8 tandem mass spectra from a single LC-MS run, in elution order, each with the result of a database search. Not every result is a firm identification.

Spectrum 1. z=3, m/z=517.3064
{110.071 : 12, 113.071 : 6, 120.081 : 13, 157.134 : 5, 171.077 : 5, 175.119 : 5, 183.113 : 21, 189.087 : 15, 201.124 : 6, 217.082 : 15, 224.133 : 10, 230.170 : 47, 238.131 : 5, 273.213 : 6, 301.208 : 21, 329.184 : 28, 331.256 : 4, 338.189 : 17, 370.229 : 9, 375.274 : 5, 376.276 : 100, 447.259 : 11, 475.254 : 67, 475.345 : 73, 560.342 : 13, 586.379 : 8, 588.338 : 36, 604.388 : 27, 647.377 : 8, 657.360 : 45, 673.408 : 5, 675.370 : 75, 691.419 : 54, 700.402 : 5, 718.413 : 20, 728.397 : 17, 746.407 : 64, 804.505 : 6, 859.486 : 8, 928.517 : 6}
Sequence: [+229.1629]-AC[+71.0371]LSALSEVK[+229.1629]
Assignment confidence: 90%
From protein: Phosphatidylinositol 4-kinase alpha (PI4KA, P42356)
Location: 1760-1769
Peak identities:
{110.071 : 12 = unknown, 113.071 : 6 = unknown, 120.081 : 13 = unknown, 157.134 : 5 = unknown, 171.077 : 5 = unknown, 175.119 : 5 = unknown, 183.113 : 21 = int LS-H2O, 189.087 : 15 = int SE-CO, 201.124 : 6 = int LS, 217.082 : 15 = int SE, 224.133 : 10 = unknown, 230.170 : 47 = cleaved tag, 238.131 : 5 = unknown, 273.213 : 6 = a1, 301.208 : 21 = b1, 329.184 : 28 = unknown, 331.256 : 4 = unknown, 338.189 : 17 = unknown, 370.229 : 9 = unknown, 375.274 : 5 = unknown, 376.276 : 100 = y1, 447.259 : 11 = a2, 475.254 : 67 = b2, 475.345 : 73 = y2, 560.342 : 13 = a3, 586.379 : 8 = y3-H2O, 588.338 : 36 = b3, 604.388 : 27 = y3, 647.377 : 8 = a4, 657.360 : 45 = b4-H2O, 673.408 : 5 = y4-H2O, 675.370 : 75 = b4, 691.419 : 54 = y4, 700.402 : 5 = unknown, 718.413 : 20 = a5, 728.397 : 17 = b5-H2O, 746.407 : 64 = b5, 804.505 : 6 = y5, 859.486 : 8 = b6, 928.517 : 6 = b7-H2O}

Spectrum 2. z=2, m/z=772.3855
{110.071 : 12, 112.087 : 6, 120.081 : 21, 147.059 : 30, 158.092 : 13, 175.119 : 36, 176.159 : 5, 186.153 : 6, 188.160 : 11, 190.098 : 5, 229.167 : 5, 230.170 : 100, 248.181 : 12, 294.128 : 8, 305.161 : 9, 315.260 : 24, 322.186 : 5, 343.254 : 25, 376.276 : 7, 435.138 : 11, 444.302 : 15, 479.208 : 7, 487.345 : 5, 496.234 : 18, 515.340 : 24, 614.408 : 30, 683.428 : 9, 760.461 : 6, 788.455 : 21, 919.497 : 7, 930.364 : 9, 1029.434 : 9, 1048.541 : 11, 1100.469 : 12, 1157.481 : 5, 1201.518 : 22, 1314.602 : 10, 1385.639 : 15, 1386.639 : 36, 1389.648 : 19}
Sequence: [+229.1629]-LTAVC[+71.0371]MEC[+71.0371]FR
Assignment confidence: 90%
From protein: Thymidine kinase, cytosolic (TK1, P04183)
Location: 149-158
Peak identities:
{110.071 : 12 = unknown, 112.087 : 6 = Imm-R-NH3, 120.081 : 21 = Imm-F, 147.059 : 30 = unknown, 158.092 : 13 = y1-NH3, 175.119 : 36 = y1, 176.159 : 5 = unknown, 186.153 : 6 = unknown, 188.160 : 11 = unknown, 190.098 : 5 = unknown, 229.167 : 5 = unknown, 230.170 : 100 = cleaved tag, 248.181 : 12 = unknown, 294.128 : 8 = unknown, 305.161 : 9 = y2-NH3, 315.260 : 24 = a1, 322.186 : 5 = y2, 343.254 : 25 = b1, 376.276 : 7 = unknown, 435.138 : 11 = int C[+71.0371]ME, 444.302 : 15 = b2, 479.208 : 7 = y3-NH3, 487.345 : 5 = a3, 496.234 : 18 = y3, 515.340 : 24 = b3, 614.408 : 30 = b4, 683.428 : 9 = unknown, 760.461 : 6 = a5, 788.455 : 21 = b5, 919.497 : 7 = b6, 930.364 : 9 = y6, 1029.434 : 9 = y7, 1048.541 : 11 = b7, 1100.469 : 12 = y8, 1157.481 : 5 = unknown, 1201.518 : 22 = y9, 1314.602 : 10 = unknown, 1385.639 : 15 = unknown, 1386.639 : 36 = unknown, 1389.648 : 19 = unknown}

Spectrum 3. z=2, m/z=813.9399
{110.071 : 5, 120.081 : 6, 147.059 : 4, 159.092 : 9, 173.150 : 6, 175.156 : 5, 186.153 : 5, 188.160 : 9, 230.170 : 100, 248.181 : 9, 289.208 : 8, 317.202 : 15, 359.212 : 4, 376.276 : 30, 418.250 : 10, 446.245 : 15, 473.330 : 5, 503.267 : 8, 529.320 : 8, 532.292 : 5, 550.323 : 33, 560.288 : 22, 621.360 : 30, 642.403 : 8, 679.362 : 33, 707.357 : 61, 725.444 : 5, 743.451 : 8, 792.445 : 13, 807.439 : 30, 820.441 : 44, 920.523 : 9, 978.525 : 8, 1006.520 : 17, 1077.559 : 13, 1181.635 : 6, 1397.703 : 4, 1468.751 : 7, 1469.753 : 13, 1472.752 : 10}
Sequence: [+229.1629]-SEGGFIWAC[+71.0371]K[+229.1629]
Assignment confidence: 90%
From protein: Isocitrate dehydrogenase [NADP] cytoplasmic (IDH1, O75874)
Location: 261-270
Peak identities:
{110.071 : 5 = unknown, 120.081 : 6 = Imm-F, 147.059 : 4 = unknown, 159.092 : 9 = Imm-W, 173.150 : 6 = unknown, 175.156 : 5 = unknown, 186.153 : 5 = unknown, 188.160 : 9 = unknown, 230.170 : 100 = cleaved tag, 248.181 : 9 = unknown, 289.208 : 8 = a1, 317.202 : 15 = b1, 359.212 : 4 = unknown, 376.276 : 30 = y1, 418.250 : 10 = a2, 446.245 : 15 = b2, 473.330 : 5 = unknown, 503.267 : 8 = b3, 529.320 : 8 = unknown, 532.292 : 5 = a4, 550.323 : 33 = y2, 560.288 : 22 = b4, 621.360 : 30 = y3, 642.403 : 8 = unknown, 679.362 : 33 = a5, 707.357 : 61 = b5, 725.444 : 5 = unknown, 743.451 : 8 = unknown, 792.445 : 13 = a6, 807.439 : 30 = y4, 820.441 : 44 = b6, 920.523 : 9 = y5, 978.525 : 8 = a7, 1006.520 : 17 = b7, 1077.559 : 13 = b8, 1181.635 : 6 = y8, 1397.703 : 4 = unknown, 1468.751 : 7 = unknown, 1469.753 : 13 = unknown, 1472.752 : 10 = unknown}

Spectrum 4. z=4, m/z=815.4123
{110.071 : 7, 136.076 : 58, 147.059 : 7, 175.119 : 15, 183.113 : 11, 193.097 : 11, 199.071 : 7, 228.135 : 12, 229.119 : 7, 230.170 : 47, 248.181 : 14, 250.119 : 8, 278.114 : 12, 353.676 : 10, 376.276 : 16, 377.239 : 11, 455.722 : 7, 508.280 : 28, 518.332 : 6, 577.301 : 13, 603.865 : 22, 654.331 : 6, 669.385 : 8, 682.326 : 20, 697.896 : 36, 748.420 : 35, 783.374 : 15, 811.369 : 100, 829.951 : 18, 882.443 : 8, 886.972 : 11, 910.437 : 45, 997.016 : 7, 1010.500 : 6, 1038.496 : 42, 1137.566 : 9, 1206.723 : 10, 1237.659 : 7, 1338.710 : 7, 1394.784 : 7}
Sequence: [+229.1629]-FMC[+71.0371]EVQVEGYNYTGMGNSTNK[+229.1629]K[+229.1629]
Assignment confidence: 90%
From protein: ATP-dependent RNA helicase A (DHX9, Q08211)
Location: 34-55
Peak identities:
{110.071 : 7 = unknown, 136.076 : 58 = Imm-Y, 147.059 : 7 = unknown, 175.119 : 15 = unknown, 183.113 : 11 = unknown, 193.097 : 11 = unknown, 199.071 : 7 = unknown, 228.135 : 12 = int VQ, 229.119 : 7 = int EV, 230.170 : 47 = cleaved tag, 248.181 : 14 = unknown, 250.119 : 8 = int YN-CO, 278.114 : 12 = int YN, 353.676 : 10 = unknown, 376.276 : 16 = y1, 377.239 : 11 = b1, 455.722 : 7 = unknown, 508.280 : 28 = b2, 518.332 : 6 = y5 2+, 577.301 : 13 = unknown, 603.865 : 22 = y7 2+, 654.331 : 6 = a3, 669.385 : 8 = y8 2+, 682.326 : 20 = b3, 697.896 : 36 = y9 2+, 748.420 : 35 = y10 2+, 783.374 : 15 = a4, 811.369 : 100 = b4, 829.951 : 18 = y11 2+, 882.443 : 8 = a5, 886.972 : 11 = y12 2+, 910.437 : 45 = b5, 997.016 : 7 = y14 2+, 1010.500 : 6 = a6, 1038.496 : 42 = b6, 1137.566 : 9 = b7, 1206.723 : 10 = y7, 1237.659 : 7 = unknown, 1338.710 : 7 = unknown, 1394.784 : 7 = y9}

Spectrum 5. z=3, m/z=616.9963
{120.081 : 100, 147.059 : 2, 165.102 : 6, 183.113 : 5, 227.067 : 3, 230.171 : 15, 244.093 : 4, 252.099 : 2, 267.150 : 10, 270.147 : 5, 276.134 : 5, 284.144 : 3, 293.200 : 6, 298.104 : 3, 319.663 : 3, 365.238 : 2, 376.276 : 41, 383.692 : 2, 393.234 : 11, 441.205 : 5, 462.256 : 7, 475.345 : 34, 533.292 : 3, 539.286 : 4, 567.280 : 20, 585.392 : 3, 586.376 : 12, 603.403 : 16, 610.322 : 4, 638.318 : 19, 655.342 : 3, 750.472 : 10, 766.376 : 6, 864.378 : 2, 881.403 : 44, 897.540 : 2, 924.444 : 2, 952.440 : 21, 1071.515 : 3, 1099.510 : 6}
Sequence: [+229.1629]-YC[+71.0371]AQDAFFQVK[+229.1629]
Assignment confidence: 90%
From protein: Delta(3,5)-Delta(2,4)-dienoyl-CoA isomerase, mitochondrial (ECH1, Q13011)
Location: 186-196
Peak identities:
{120.081 : 100 = Imm-F, 147.059 : 2 = unknown, 165.102 : 6 = unknown, 183.113 : 5 = unknown, 227.067 : 3 = unknown, 230.171 : 15 = cleaved tag, 244.093 : 4 = int QD, 252.099 : 2 = unknown, 267.150 : 10 = unknown, 270.147 : 5 = unknown, 276.134 : 5 = int FQ, 284.144 : 3 = unknown, 293.200 : 6 = unknown, 298.104 : 3 = unknown, 319.663 : 3 = unknown, 365.238 : 2 = a1, 376.276 : 41 = y1, 383.692 : 2 = unknown, 393.234 : 11 = b1, 441.205 : 5 = unknown, 462.256 : 7 = unknown, 475.345 : 34 = y2, 533.292 : 3 = unknown, 539.286 : 4 = a2, 567.280 : 20 = b2, 585.392 : 3 = y3-H2O, 586.376 : 12 = y3-NH3, 603.403 : 16 = y3, 610.322 : 4 = a3, 638.318 : 19 = b3, 655.342 : 3 = unknown, 750.472 : 10 = y4, 766.376 : 6 = b4, 864.378 : 2 = b5-NH3, 881.403 : 44 = b5, 897.540 : 2 = y5, 924.444 : 2 = a6, 952.440 : 21 = b6, 1071.515 : 3 = a7, 1099.510 : 6 = b7}

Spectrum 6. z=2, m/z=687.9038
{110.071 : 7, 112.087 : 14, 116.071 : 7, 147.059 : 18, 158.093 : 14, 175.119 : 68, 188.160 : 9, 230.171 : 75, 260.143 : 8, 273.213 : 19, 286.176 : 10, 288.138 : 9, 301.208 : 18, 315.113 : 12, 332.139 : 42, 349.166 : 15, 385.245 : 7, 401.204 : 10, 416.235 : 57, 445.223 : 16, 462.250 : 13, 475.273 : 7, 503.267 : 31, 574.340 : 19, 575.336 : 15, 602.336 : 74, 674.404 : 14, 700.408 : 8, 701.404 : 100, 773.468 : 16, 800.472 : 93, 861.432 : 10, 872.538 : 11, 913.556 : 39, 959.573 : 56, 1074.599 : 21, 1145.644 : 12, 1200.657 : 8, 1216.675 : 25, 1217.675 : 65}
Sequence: [+229.1629]-ADSVVVLLC[+71.0371]R
Assignment confidence: 90%
From protein: Regulator of nonsense transcripts 1 (UPF1, Q92900)
Location: 201-210
Peak identities:
{110.071 : 7 = unknown, 112.087 : 14 = Imm-R-NH3, 116.071 : 7 = unknown, 147.059 : 18 = unknown, 158.093 : 14 = y1-NH3, 175.119 : 68 = y1, 188.160 : 9 = unknown, 230.171 : 75 = cleaved tag, 260.143 : 8 = int LC[+71.0371]-CO, 273.213 : 19 = a1, 286.176 : 10 = int SVV, 288.138 : 9 = int LC[+71.0371], 301.208 : 18 = b1, 315.113 : 12 = unknown, 332.139 : 42 = y2-NH3, 349.166 : 15 = y2, 385.245 : 7 = int SVVV, 401.204 : 10 = int DSVV, 416.235 : 57 = b2, 445.223 : 16 = y3-NH3, 462.250 : 13 = y3, 475.273 : 7 = a3, 503.267 : 31 = b3, 574.340 : 19 = a4, 575.336 : 15 = y4, 602.336 : 74 = b4, 674.404 : 14 = y5, 700.408 : 8 = unknown, 701.404 : 100 = b5, 773.468 : 16 = y6, 800.472 : 93 = b6, 861.432 : 10 = unknown, 872.538 : 11 = y7, 913.556 : 39 = b7, 959.573 : 56 = y8, 1074.599 : 21 = y9, 1145.644 : 12 = unknown, 1200.657 : 8 = unknown, 1216.675 : 25 = unknown, 1217.675 : 65 = unknown}

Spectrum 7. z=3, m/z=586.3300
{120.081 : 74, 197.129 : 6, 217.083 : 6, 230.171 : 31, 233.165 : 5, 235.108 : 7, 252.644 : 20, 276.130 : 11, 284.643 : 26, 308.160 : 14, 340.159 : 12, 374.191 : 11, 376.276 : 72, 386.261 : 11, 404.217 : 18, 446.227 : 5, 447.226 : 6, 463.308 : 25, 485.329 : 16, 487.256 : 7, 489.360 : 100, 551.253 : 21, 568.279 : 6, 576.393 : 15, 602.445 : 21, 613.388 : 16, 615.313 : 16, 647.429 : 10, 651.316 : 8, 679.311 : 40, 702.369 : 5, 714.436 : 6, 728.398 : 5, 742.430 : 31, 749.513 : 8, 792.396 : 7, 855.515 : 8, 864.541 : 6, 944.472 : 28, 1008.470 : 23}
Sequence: [+229.1629]-C[+71.0371]M[+15.9949]QLTDFILK[+229.1629]
Assignment confidence: 90%
From protein: Large ribosomal subunit protein eL14 (RPL14, P50914)
Location: 54-63
Peak identities:
{120.081 : 74 = Imm-F, 197.129 : 6 = unknown, 217.083 : 6 = int TD, 230.171 : 31 = cleaved tag, 233.165 : 5 = unknown, 235.108 : 7 = unknown, 252.644 : 20 = unknown, 276.130 : 11 = unknown, 284.643 : 26 = unknown, 308.160 : 14 = unknown, 340.159 : 12 = unknown, 374.191 : 11 = unknown, 376.276 : 72 = y1, 386.261 : 11 = unknown, 404.217 : 18 = b1, 446.227 : 5 = unknown, 447.226 : 6 = unknown, 463.308 : 25 = unknown, 485.329 : 16 = unknown, 487.256 : 7 = b2-CH4SO, 489.360 : 100 = y2, 551.253 : 21 = b2, 568.279 : 6 = unknown, 576.393 : 15 = unknown, 602.445 : 21 = y3, 613.388 : 16 = unknown, 615.313 : 16 = b3-CH4SO, 647.429 : 10 = unknown, 651.316 : 8 = a3, 679.311 : 40 = b3, 702.369 : 5 = unknown, 714.436 : 6 = unknown, 728.398 : 5 = b4-CH4SO, 742.430 : 31 = unknown, 749.513 : 8 = y4, 792.396 : 7 = b4, 855.515 : 8 = unknown, 864.541 : 6 = y5, 944.472 : 28 = b6-CH4SO, 1008.470 : 23 = b6}
Another precursor seems to contribute: [TMT6plex]-GVVQELQQAISK[TMT6plex] (3+, m/z 586.69): b2 386.26, y2 463.31, b3 485.33, y3 576.39, b4 613.39, y4 647.43, b5 742.43, b6 855.52

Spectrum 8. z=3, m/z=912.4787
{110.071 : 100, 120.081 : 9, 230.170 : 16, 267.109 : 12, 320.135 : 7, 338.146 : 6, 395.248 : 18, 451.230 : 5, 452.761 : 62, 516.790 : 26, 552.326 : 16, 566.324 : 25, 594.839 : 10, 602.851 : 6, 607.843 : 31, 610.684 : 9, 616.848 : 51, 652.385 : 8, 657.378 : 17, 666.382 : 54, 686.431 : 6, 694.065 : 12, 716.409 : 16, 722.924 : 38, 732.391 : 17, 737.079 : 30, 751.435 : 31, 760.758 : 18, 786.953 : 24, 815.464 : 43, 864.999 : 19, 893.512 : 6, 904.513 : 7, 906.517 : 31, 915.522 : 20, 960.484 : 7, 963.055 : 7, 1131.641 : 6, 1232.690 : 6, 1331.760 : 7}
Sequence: [+229.1629]-LSC[+71.0371]QPMLSLDDFQLQPPVTFR
Assignment confidence: 60%
Runners-up: anything else [40%]
Peak identities:
{110.071 : 100 = unknown, 120.081 : 9 = Imm-F, 230.170 : 16 = cleaved tag, 267.109 : 12 = unknown, 320.135 : 7 = unknown, 338.146 : 6 = unknown, 395.248 : 18 = unknown, 451.230 : 5 = unknown, 452.761 : 62 = unknown, 516.790 : 26 = unknown, 552.326 : 16 = unknown, 566.324 : 25 = unknown, 594.839 : 10 = unknown, 602.851 : 6 = unknown, 607.843 : 31 = y10-H2O 2+, 610.684 : 9 = unknown, 616.848 : 51 = y10 2+, 652.385 : 8 = unknown, 657.378 : 17 = unknown, 666.382 : 54 = unknown, 686.431 : 6 = unknown, 694.065 : 12 = unknown, 716.409 : 16 = y6, 722.924 : 38 = unknown, 732.391 : 17 = b4, 737.079 : 30 = unknown, 751.435 : 31 = unknown, 760.758 : 18 = unknown, 786.953 : 24 = unknown, 815.464 : 43 = unknown, 864.999 : 19 = unknown, 893.512 : 6 = unknown, 904.513 : 7 = unknown, 906.517 : 31 = unknown, 915.522 : 20 = unknown, 960.484 : 7 = b6, 963.055 : 7 = unknown, 1131.641 : 6 = unknown, 1232.690 : 6 = y10, 1331.760 : 7 = unknown}

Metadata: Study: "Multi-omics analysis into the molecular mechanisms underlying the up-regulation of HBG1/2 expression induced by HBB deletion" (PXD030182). Sample source (organism): Homo sapiens. Sample details: strain: HUDEP2; material: cells; mixed conditions: wild type and HBB knockout. The digestion used trypsin. Recorded with HCD fragmentation (instrument: LTQ Orbitrap).